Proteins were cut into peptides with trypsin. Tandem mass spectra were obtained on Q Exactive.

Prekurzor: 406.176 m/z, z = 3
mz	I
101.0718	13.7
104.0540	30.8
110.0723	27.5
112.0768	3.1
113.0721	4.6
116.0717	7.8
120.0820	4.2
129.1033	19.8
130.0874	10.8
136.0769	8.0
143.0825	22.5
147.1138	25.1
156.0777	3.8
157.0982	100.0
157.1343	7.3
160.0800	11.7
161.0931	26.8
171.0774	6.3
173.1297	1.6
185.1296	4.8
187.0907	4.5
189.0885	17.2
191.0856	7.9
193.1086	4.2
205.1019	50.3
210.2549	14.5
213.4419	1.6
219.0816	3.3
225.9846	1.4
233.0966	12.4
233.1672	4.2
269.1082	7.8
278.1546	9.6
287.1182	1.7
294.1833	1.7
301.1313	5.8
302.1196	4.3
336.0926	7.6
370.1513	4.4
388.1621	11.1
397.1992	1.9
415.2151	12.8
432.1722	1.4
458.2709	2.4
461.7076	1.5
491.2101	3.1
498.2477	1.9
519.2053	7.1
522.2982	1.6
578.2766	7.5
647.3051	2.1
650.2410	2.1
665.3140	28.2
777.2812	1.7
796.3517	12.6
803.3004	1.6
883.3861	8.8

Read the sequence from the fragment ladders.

With a charge of 3+, the precursor at m/z 406.176 amounts to 1215.506 Da as a neutral molecule.

The y series goes from the C-terminus, and its starting value is water plus a proton (19.018):
y1 147.1138: +128.0960 = K
y2 278.1546: +131.0408 = M
y3 415.2151: +137.0605 = H
y4 578.2766: +163.0615 = Y
y5 665.3140: +87.0374 = S
y6 796.3517: +131.0377 = M
y7 883.3861: +87.0344 = S
Delta (MH+ - last y): 333.13 = perhaps M(+15.99) + W (order unknown)

These singly charged ions give only part of the sequence: {333.13}SMSYHMK.

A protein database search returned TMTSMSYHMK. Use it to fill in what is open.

Gap 333.13 -> TMT (333.136)
Whole peptide: calculated 1215.509 Da, measured 1215.506.

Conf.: very high
Annotated peaks:
a2: 205.1019
immonium M: 104.0540
y5: 665.3140
immonium H: 110.0723
int TS-CO: 161.0931
y1: 147.1138
y1-H2O: 129.1033
int TS: 189.0885
y3: 415.2151
y6: 796.3517
b2: 233.0966
int SYH: 388.1621
y1-NH3: 130.0874
y2: 278.1546
y7: 883.3861
immonium Y: 136.0769
int SM-CO: 191.0856
int HM: 269.1082
y4: 578.2766
int MSYH: 519.2053
int TS-H2O: 171.0774
int YH: 301.1313
int SYH-H2O: 370.1513
int SM: 219.0816
y5-H2O: 647.3051
int YHM: 432.1722